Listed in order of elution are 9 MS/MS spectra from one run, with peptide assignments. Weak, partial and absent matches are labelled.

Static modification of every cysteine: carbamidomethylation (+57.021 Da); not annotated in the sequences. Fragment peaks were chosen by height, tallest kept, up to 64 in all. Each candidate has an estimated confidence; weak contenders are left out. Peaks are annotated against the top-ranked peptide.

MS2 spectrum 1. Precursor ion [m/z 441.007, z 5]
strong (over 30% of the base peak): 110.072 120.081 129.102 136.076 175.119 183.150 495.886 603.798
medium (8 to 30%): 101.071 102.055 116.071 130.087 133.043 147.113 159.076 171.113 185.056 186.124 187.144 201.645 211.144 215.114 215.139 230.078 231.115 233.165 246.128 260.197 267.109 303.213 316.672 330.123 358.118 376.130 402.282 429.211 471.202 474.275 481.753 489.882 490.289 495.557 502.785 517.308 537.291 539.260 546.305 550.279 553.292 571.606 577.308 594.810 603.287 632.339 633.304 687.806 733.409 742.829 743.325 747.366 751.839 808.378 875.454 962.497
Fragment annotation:
  175.119 y1
  110.072 immonium H
  743.325 y12-NH3++
  402.282 y3
  687.806 y11++
  747.366 y6
  201.645 y3++
  303.213 y2
  550.279 y9++
  517.308 y4
  133.043 immonium C(cam)
  471.202 b5-H2O
  632.339 y5
  962.497 y8
  571.606 y14+++
  742.829 y12-H2O++
  751.839 y12++
  481.753 y8++
  358.118 b4-H2O
  808.378 y13++
  539.260 y13+++
  101.071 immonium Q
  376.130 b4
  316.672 y5++
  875.454 y7
Best match: GGTCIPIQCDHSKDDDVKR
How sure: 75%

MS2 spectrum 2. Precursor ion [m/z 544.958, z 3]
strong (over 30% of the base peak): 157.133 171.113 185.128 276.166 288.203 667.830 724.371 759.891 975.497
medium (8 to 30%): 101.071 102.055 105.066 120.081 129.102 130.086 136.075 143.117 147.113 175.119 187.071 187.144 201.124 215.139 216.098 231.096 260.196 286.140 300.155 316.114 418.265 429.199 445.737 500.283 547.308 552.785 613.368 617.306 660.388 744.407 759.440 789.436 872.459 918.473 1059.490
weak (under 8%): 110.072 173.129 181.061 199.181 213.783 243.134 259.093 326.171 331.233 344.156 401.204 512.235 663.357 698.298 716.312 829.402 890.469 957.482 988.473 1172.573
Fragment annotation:
  667.830 y11++
  724.371 y12++
  157.133 a2
  759.891 y13++
  185.128 b2
  276.166 y2
  445.737 y7++
  617.306 y10++
  175.119 y1
  552.785 y9++
  872.459 y7-H2O
  102.055 immonium E
  890.469 y7
  988.473 y8-NH3
Best match: LAITEVDLERSETR picked at isotope +1
How sure: 99%

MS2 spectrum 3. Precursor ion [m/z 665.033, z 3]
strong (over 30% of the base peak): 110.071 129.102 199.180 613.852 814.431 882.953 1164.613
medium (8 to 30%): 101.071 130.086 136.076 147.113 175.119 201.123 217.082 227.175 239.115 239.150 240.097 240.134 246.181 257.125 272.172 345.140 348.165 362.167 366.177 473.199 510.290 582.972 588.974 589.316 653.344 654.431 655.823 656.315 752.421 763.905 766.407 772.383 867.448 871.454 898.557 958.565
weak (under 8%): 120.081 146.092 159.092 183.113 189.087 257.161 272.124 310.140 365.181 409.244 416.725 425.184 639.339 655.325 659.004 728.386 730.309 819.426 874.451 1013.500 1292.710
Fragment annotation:
  199.180 a2
  1164.613 y10
  129.102 y1-H2O
  882.953 y15++
  136.076 immonium Y
  227.175 b2
  147.113 y1
  588.974 y15+++
  345.140 int(SEQ)
  867.448 y7
  246.181 y2
  473.199 int(SEQQ)
  101.071 immonium Q
  510.290 y4
  752.421 y6
  766.407 y13-NH3++
  130.086 y1-NH3
  639.339 y5
  1292.710 y11
  409.244 y3
  655.325 int(PTVDLE)
Best match: IISEQQKPTVDLETYVK picked at isotope +2
How sure: 99%

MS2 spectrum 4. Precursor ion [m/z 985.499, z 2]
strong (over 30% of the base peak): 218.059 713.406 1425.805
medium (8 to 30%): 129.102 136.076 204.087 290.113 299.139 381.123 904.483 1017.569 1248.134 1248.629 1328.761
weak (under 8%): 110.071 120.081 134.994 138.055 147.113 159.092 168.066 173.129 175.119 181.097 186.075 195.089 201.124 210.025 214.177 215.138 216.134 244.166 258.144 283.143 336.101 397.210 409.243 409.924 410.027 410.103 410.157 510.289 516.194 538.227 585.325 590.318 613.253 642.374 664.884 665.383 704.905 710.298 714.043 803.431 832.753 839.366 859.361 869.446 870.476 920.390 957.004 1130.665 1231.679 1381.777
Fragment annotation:
  713.406 y13++
  1425.805 y13
  218.059 b2
  381.123 b3
  136.076 immonium Y
  1328.761 y12
  904.483 y8
  1017.569 y9
  175.119 y1
  409.243 int(PPTL)
  201.124 int(TV)
  1231.679 y11
  665.383 y12++ iso1
  1130.665 y10
  215.138 int(TL)
  664.884 y12++
  173.129 int(TV-CO)
  803.431 y7
  590.318 y5
Best match: GCYYPPTLITNVQTVSR picked at isotope +1
How sure: 99%

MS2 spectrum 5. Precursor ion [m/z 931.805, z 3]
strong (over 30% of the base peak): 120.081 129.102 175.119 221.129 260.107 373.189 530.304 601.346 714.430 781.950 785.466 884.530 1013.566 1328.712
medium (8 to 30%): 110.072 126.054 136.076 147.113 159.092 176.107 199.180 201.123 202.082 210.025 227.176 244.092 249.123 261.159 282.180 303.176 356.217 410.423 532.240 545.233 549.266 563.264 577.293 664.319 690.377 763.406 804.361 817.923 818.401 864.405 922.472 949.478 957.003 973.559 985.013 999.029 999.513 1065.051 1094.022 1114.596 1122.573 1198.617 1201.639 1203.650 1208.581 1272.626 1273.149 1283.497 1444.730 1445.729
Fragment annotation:
  785.466 y7
  601.346 y5
  120.081 immonium F
  884.530 y8
  714.430 y6
  1013.566 y9
  175.119 y1
  530.304 y4
  221.129 a2
  249.123 b2
  1445.729 y13 iso1
  1444.730 y13
  303.176 y2
  1122.573 y20++
  1201.639 y11
  549.266 b5
  202.082 int(SN)
  1272.626 y23++
  532.240 b5-NH3
  201.123 int(TV)
  244.092 int(QD)
  1065.051 y19++
  864.405 b8
Best match: FTSNVDTVQDKIDQSTEVALAQVQR picked at isotope +1
How sure: 98%

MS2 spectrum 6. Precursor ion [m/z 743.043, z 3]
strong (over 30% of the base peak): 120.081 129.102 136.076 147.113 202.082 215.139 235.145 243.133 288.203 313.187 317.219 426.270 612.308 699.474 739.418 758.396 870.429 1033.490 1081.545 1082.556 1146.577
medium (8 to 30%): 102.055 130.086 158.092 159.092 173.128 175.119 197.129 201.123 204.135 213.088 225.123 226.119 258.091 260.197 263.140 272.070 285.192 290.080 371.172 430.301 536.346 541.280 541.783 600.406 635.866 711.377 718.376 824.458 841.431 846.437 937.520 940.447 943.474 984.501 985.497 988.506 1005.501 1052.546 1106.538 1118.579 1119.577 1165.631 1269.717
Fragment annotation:
  136.076 immonium Y
  1082.556 y9 iso1
  612.308 y5
  1081.545 y9
  1033.490 b9
  870.429 b8
  1146.577 b10
  371.172 int(IPC)
  711.377 y6
  175.119 y1
  1005.501 a9
  1119.577 a10 iso1
  541.280 y9++
  1118.579 a10
  841.431 y14-NH3++
  985.497 y8 iso1
  824.458 y7
  102.055 immonium E
  984.501 y8
  158.092 y1-NH3
Best match: N(+0.98)GAREEIVYIPCIVPPQDR
How sure: 40%

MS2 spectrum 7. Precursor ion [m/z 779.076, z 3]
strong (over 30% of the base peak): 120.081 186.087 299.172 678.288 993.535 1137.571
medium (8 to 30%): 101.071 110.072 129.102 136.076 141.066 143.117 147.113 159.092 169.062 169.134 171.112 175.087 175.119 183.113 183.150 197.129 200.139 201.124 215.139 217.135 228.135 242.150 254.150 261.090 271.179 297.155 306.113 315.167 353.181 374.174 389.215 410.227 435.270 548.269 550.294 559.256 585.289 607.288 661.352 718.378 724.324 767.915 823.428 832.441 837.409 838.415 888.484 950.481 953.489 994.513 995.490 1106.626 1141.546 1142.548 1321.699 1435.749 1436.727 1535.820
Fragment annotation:
  186.087 b2
  299.172 b3
  120.081 immonium F
  993.535 y8
  175.119 y1
  228.135 int(NI)
  1321.699 y12
  242.150 int(IQ)
  718.378 y13++
  1435.749 y13
  950.481 b18++
  435.270 y3
  767.915 y14++
  823.428 y15-NH3++
  261.090 int(ME)
  995.490 b9-H2O
  215.139 int(TI)
  200.139 int(NI-CO)
  374.174 int(IME)
  169.062 b2-NH3
  271.179 a3
  101.071 immonium Q
  183.113 int(IS-H2O)
  661.352 y12++
  550.294 y4
  1106.626 y9
  197.129 int(TI-H2O)
  559.256 b5
  888.484 y16++
  201.124 int(IS)
Best match: ANIMEIQVNGGTISEKVDFIR picked at isotope +1
How sure: 98%

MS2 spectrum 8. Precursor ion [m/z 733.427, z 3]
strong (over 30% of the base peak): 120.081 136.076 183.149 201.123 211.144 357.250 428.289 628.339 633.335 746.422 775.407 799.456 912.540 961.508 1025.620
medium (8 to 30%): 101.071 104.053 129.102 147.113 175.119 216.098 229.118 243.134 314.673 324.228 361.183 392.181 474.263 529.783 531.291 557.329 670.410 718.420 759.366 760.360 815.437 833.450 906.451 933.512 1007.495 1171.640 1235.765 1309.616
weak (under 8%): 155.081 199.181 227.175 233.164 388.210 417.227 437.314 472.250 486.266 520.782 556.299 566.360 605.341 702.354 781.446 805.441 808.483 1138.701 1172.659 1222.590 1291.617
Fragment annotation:
  961.508 b8
  183.149 int(PI-CO)
  201.123 int(LS)
  357.250 y3
  120.081 immonium F
  912.540 y8
  1025.620 y9
  633.335 b5
  746.422 b6
  211.144 int(PI)
  799.456 y7
  428.289 y4
  933.512 a8
  1235.765 y11
  670.410 y6
  815.437 b7-H2O
  833.450 b7
  216.098 int(SQ)
  557.329 y5
  147.113 y1
  324.228 int(PIL)
  718.420 a6
  129.102 y1-H2O
  243.134 int(EL)
  1171.640 b10
  529.783 b9++
  101.071 immonium Q
  199.181 int(IL-CO)
  781.446 y7-H2O
  417.227 b7++
  227.175 int(IL)
  486.266 b4
  520.782 b9-H2O++
  1138.701 y10
  472.250 b8-H2O++
  605.341 a5
  437.314 int(PILL)
Best match: SRELFLSQPILLELEAPLK picked at isotope +2
How sure: 99%

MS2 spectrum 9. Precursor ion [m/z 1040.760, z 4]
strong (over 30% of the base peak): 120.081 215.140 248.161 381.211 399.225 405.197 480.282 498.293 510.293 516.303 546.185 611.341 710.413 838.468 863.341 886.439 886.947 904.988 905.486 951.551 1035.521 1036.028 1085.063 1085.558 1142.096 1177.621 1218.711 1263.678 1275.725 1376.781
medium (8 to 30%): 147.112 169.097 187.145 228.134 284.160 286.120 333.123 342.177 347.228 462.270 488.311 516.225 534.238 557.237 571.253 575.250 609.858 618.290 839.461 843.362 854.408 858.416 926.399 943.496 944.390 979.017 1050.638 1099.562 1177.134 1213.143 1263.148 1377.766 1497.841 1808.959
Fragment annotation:
  1085.558 y10-H2O
  886.947 y16++ iso1
  1036.028 y19++ iso1
  886.439 y16++
  863.341 b7
  1085.063 y20++
  1035.521 y19++
  858.416 y8-NH3
  1263.148 y24-H2O++
  557.237 b5-H2O
  147.112 y1
  575.250 b5
Best match: VCDSICQPGGIIDTVTAAMVNALPSVNRDEVDKDIEGAK picked at isotope +2
How sure: 55%

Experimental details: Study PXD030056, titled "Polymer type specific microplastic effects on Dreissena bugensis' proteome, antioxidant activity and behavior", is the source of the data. The sample derives from Dreissena rostriformis bugensis. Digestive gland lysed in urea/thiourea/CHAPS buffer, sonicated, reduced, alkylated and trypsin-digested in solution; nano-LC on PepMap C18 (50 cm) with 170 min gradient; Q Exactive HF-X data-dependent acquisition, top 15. Protease for the digest: trypsin. MS instrument: Q Exactive HF-X.